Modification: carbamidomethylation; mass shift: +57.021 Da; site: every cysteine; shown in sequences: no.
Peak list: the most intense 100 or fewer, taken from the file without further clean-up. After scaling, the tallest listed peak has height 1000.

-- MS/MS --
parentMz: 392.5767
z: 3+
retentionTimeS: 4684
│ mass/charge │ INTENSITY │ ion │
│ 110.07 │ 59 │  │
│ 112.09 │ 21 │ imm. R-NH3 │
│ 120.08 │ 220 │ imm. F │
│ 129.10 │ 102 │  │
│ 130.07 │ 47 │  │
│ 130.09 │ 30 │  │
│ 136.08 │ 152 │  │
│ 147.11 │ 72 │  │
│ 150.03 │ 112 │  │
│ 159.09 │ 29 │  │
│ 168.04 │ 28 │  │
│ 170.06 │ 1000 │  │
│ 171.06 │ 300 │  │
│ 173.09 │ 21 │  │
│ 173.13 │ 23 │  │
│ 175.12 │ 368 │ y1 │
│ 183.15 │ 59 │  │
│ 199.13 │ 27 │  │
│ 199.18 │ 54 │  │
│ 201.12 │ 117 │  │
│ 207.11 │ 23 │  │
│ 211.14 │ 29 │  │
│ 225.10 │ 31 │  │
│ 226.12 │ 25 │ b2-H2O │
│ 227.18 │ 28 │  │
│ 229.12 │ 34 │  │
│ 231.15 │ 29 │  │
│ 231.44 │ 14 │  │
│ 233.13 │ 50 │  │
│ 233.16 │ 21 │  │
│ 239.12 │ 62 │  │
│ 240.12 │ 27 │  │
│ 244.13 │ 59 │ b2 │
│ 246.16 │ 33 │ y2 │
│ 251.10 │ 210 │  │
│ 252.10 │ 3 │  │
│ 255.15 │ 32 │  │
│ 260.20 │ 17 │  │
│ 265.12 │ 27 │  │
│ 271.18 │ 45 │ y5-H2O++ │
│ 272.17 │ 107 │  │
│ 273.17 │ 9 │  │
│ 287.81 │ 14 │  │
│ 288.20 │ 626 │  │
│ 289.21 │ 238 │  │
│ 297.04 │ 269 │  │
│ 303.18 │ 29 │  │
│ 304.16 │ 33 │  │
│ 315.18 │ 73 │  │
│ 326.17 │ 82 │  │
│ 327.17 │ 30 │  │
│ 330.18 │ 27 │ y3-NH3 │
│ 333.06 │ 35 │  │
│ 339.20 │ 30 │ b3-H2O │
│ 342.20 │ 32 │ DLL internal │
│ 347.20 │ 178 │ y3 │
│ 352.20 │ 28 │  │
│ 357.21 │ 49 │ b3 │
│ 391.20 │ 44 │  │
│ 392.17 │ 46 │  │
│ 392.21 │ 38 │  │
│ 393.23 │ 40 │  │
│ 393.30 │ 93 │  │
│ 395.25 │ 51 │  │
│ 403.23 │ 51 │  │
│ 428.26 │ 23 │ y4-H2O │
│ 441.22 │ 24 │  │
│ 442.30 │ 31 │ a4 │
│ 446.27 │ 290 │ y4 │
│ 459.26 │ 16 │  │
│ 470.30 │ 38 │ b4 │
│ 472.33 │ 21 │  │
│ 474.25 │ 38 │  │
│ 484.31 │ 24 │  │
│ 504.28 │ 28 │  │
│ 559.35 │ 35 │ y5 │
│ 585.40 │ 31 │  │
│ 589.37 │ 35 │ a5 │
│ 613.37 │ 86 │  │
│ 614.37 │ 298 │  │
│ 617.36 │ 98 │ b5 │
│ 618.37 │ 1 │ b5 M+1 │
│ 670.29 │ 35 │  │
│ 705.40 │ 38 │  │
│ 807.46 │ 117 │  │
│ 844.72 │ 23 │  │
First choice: KDLLFIVTAR
ID confidence: 0.99
Modifications: none
Monoisotopic mass: 1174.7074 Da
Error: +0.7 ppm
Matched intensity: 23%
Protein match: Uncharacterized protein (g.24314, A0A1B6G2Q5)
Residues: 74-83
Observed mass: 1174.708 Da

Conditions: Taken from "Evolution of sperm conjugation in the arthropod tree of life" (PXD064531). The study traces how sperm conjugation evolved across arthropods and uses comparative proteomics of spermatostyles (sperm conjugate structures) from true bugs to test for molecular convergence with beetles. Spermatostyles pooled from several males were prepared in two replicate samples per species, each split into four gel slices. Sample details: organism: Cuerna striata; material: spermatostyles (pooled from several males); extract: SDS-PAGE gel slice, in-gel tryptic digest; fraction: gel slice 2. The proteins had been digested by trypsin. Analysis was carried out on Orbitrap Fusion Lumos.